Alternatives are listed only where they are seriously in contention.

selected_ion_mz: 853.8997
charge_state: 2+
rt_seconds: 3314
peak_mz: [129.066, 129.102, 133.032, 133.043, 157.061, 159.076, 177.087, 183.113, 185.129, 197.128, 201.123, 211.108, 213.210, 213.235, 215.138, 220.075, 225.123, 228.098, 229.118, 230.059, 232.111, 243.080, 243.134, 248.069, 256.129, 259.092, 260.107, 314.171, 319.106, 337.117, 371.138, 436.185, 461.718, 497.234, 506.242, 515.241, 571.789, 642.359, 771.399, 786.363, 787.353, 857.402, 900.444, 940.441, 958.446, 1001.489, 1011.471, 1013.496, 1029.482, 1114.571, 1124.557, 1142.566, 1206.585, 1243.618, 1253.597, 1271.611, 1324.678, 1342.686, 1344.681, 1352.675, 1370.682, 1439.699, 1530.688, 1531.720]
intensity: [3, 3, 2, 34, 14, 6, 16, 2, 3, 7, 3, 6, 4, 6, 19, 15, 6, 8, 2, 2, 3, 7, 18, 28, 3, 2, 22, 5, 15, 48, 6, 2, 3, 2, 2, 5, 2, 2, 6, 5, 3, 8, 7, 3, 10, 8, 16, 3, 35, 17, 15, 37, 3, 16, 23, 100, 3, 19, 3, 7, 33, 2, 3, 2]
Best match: ELEEERATALEVC[+57.0215]SA (near certain)
Mods: carbamidomethylation on C13
Formula: C69H115N19O29S
Precursor mass error: +1.2 ppm
Explained intensity: 86%
Bonds covered: 10 of 14
Observed mass: 1705.785 Da
Fragment assignments:
  133.04 immonium C(cam)
  159.08 y2-H2O
  177.09 y2
  185.13 AL internal
  201.12 EV-CO internal
  211.11 EV-H2O internal
  215.14 a2
  220.08 C[+57.0215]S-CO internal
  225.12 b2-H2O
  229.12 EV internal
  230.06 C[+57.0215]S-H2O internal
  232.11 VC[+57.0215]-CO internal
  243.13 b2
  248.07 C[+57.0215]S internal
  259.09 EE internal
  260.11 VC[+57.0215] internal
  314.17 ALE internal
  319.11 y3-H2O
  337.12 y3
  436.19 y4
  506.24 b9-H2O²⁺
  515.24 b9²⁺
  571.79 b10²⁺
  786.36 b6
  857.40 b7
  940.44 b8-H2O
  958.45 b8
  1001.49 a9
  1011.47 b9-H2O
  1029.48 b9
  1114.57 a10
  1124.56 b10-H2O
  1142.57 b10
  1206.59 y11
  1243.62 a11
  1253.60 b11-H2O
  1271.61 b11
  1342.69 a12
  1352.68 b12-H2O
  1370.68 b12

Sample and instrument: Biological source: Dreissena polymorpha. The digest was prepared with trypsin. The mass spectrometer was Q Exactive HF.